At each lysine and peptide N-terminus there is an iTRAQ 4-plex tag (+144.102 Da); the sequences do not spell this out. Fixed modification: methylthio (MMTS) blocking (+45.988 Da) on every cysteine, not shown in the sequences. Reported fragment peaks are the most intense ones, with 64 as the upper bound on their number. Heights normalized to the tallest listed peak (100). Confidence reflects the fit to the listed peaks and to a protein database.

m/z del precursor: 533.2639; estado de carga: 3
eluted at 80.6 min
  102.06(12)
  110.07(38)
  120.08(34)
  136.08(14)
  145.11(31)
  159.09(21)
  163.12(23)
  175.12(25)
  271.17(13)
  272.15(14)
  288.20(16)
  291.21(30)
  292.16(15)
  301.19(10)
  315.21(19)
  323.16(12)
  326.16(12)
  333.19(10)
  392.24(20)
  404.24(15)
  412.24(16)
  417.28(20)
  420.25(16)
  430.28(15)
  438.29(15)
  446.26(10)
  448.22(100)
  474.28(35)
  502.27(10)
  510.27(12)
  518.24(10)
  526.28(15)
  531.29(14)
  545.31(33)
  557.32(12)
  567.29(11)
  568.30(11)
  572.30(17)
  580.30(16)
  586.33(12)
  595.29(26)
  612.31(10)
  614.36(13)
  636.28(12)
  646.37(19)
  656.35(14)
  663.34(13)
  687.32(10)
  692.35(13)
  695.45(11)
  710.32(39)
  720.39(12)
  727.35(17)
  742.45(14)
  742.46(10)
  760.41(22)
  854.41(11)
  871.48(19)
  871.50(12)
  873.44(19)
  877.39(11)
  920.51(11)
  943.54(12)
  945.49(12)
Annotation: 288.20 [y2], 474.28 [y3], 545.31 [y4], 646.37 [y5], 760.41 [y6], 333.19 [b2], 448.22 [b3], 595.29 [b4], 710.32 [b5], 271.17 [y2-NH3], 567.29 [a4], 120.08 [Imm-F], 159.09 [Imm-W], 145.11 [whole tag]
Candidate: STDFDQNTAWIR [very strong, 99%]
Mods: only the fixed ones; Formula: C67[13C]3H104N19[15N]O23; Precursor mass error: +2.8 ppm; Matched intensity: 36%; Bond coverage: 9 of 11; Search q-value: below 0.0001; Protein: Uncharacterized protein (DN052_15680, A0A2W1KC92); Location: 2-13; Species: Acidithiobacillus ferrooxidans

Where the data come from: The sample analysed here came from Acidithiobacillus ferrooxidans ATCC 53993. The sample: strain: ATCC 53993; material: cells; itraq mix: control (114), adapted to 100 mM CdSO4 (115), 60 min shock in 75 mM CdSO4 (116). Proteolytic enzyme: trypsin. The instrument was TripleTOF 5600.